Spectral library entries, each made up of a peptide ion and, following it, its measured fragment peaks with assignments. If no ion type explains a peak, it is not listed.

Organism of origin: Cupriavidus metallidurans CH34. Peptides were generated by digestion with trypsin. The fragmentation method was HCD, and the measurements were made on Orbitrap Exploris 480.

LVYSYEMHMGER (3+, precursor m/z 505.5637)
[175.119,47] "y1"
[185.165,100] "a2"
[213.159,20] "b2"
[223.108,49] "YS-CO internal"
[235.144,13] "VY-CO internal"
[251.101,23] "YS internal"
[263.138,9] "VY internal"
[315.144,9] "y5 2+"
[361.185,19] "y3"
[380.664,15] "y6 2+"
[436.178,10] "y7-H2O 2+"
[492.226,30] "y4"
[526.718,12] "y8 2+"
[570.234,20] "y9 2+"
[629.284,48] "y5"
[760.319,46] "y6"
[889.365,33] "y7"
[1052.428,20] "y8"
[1139.459,24] "y9"
P(correct): 0.99

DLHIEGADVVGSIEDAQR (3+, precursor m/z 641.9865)
[158.092,8] "y1-NH3"
[175.119,37] "y1"
[187.070,5] "EG internal"
[201.123,10] "a2"
[215.139,8] "IE-CO internal"
[240.135,8] "b4 2+"
[243.134,6] "IE internal"
[366.178,41] "b3"
[374.214,33] "y3"
[426.202,6] "b8 2+"
[479.258,22] "b4"
[489.241,29] "y4"
[600.273,5] "y5-H2O"
[608.302,21] "b5"
[618.283,61] "y5"
[665.331,10] "b6"
[731.370,18] "y6"
[736.363,15] "b7"
[818.399,22] "y7"
[851.389,100] "b8"
[857.411,18] "y8-H2O"
[875.421,93] "y8"
[950.457,46] "b9"
[956.479,6] "y9-H2O"
[974.496,12] "y9"
[1049.529,6] "b10"
P(correct): 0.99

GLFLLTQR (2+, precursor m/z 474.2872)
[120.081,100] "immonium F"
[143.117,39] "a2"
[171.113,12] "b2"
[175.119,32] "y1"
[215.140,9] "LT internal"
[233.165,14] "LF-CO internal"
[261.161,6] "LF internal"
[318.182,8] "b3"
[404.225,13] "y3"
[517.312,36] "y4"
[630.393,31] "y5"
[777.468,23] "y6"
P(correct): 0.99

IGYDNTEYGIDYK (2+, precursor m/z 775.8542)
[171.113,55] "b2"
[193.097,45] "GY-CO internal"
[198.089,13] "NT-H2O internal"
[216.098,17] "NT internal"
[221.093,20] "GY internal"
[251.103,22] "YD-CO internal"
[279.096,24] "YD internal"
[286.139,18] "GID internal"
[310.175,100] "y2"
[334.175,10] "b3"
[336.119,21] "GYD internal"
[425.202,57] "y3"
[449.206,36] "b4"
[595.310,64] "y5"
[758.370,76] "y6"
[869.407,16] "y7-H2O"
[887.419,37] "y7"
[988.468,37] "y8"
[1102.512,23] "y9"
[1217.542,36] "y10"
[1437.615,38] "y12"
P(correct): 0.99

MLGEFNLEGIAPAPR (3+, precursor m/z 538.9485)
[169.097,9] "AP internal"
[171.113,10] "LG internal"
[175.120,8] "y1"
[187.072,6] "GE internal"
[217.137,26] "a2"
[220.634,29] "y4 2+"
[228.135,5] "NL internal"
[245.131,10] "b2"
[255.145,29] "y2-NH3"
[262.118,11] "FN internal"
[272.170,15] "y2"
[300.153,7] "LGE internal"
[302.154,5] "b3"
[334.140,6] "GEF internal"
[343.210,9] "y3"
[423.235,9] "y4-NH3"
[431.194,9] "b4"
[440.262,100] "y4"
[511.298,46] "y5"
[624.384,7] "y6"
[681.403,48] "y7"
[692.312,12] "b6"
[792.439,4] "y8-H2O"
[805.388,6] "b7"
[810.451,13] "y8"
[923.517,4] "y9"
[991.467,4] "b9"
P(correct): 0.99